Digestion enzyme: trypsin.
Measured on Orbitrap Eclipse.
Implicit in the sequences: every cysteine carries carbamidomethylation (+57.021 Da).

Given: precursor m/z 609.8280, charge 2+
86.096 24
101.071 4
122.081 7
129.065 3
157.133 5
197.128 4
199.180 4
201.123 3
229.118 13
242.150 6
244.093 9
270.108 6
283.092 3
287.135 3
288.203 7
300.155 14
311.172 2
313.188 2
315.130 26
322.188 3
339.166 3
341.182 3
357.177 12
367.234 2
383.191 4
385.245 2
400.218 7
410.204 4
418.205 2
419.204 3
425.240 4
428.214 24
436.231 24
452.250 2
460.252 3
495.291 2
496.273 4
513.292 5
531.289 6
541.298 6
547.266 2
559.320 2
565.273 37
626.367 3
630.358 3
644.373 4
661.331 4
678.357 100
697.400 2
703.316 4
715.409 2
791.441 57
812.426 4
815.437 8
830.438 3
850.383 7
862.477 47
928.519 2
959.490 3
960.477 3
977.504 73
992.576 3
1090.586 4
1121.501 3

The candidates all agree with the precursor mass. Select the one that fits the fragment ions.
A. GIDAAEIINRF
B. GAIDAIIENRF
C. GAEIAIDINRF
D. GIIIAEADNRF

Answer: B (GAIDAIIENRF). Series b and y, matched ions: 6 for A, 13 for B, 4 for C and 2 for D.

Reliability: 99%
Peak identities:
  322.188 y2
  436.231 y3
  565.273 y4
  678.357 y5
  791.441 y6
  862.477 y7
  977.504 y8
  1090.586 y9
  129.065 b2
  242.150 b3
  357.177 b4
  428.214 b5
  541.298 b6
  419.204 y3-NH3
  547.266 y4-H2O
  661.331 y5-NH3
  959.490 y8-H2O
  960.477 y8-NH3
  339.166 b4-H2O
  410.204 b5-H2O
  101.071 a2
  400.218 a5
  201.123 internal-ID-CO
  229.118 internal-ID
  244.093 internal-EN
  300.155 internal-AID
  86.096 immonium L/I